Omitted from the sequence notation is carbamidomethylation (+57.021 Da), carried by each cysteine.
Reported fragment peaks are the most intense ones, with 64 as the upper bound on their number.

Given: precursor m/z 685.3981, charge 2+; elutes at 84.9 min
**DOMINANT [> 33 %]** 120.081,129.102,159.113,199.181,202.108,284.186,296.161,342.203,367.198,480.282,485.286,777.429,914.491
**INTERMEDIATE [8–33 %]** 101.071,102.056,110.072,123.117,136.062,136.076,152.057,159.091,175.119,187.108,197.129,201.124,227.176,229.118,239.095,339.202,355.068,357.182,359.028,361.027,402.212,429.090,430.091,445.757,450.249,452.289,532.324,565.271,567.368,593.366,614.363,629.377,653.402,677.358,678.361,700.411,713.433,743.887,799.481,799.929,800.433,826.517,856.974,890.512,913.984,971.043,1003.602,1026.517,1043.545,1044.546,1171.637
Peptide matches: {"[Gln->pyro-Glu]-QIAALLVLDKM[Oxidation]R": 0.99}
PTMs: cyclisation to pyroglutamate on the N-terminus and oxidation on M11; Formula: C61H108N16O17S; Theoretical neutral mass: 1368.7799 Da; Precursor error: +1.3 ppm; Share of listed intensity explained: 34%; Cleavages seen: 8 of 11; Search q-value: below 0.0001; From protein: CbbX protein (cbbX, D8LPQ0); Location: 155-166; Measured neutral mass: 1368.782 Da; Residues whose order the peaks leave open: Q1-A3, K10-M11
Fragment matches: {"Imm-Q": 101.071, "y1": 175.119, "a2": 197.129, "b3": 296.161, "a4": 339.202, "b4": 367.198, "y7++": 445.757, "y3": 450.249, "a5": 452.289, "b5": 480.282, "y4": 565.271, "b6": 593.366, "y5-CH4SO": 614.363, "p-CH4SO++": 653.402, "y5": 678.361, "y6-CH4SO": 713.433, "y6": 777.429, "y7-CH4SO": 826.517, "y7": 890.512, "y8": 1003.602}
Another precursor seems to contribute: LLDIIDQAKEDVANINLR, 3+, precursor 685.05. Ions: b2 227.176, b3 342.203, y5 629.377, y6 700.411, y7 799.481, y9 1043.545, y10 1171.637

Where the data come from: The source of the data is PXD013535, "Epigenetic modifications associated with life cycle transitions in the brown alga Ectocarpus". Sampled organism(s): Ectocarpus siliculosus. Conditions of this sample: strain: Ec32; material: histones from isolated nuclei; extract: acid-extracted histones, SDS-PAGE gel band, protease digest. Peptides were generated by digestion with trypsin. Peptides were fragmented with HCD and the spectra were recorded on Q Exactive HF-X.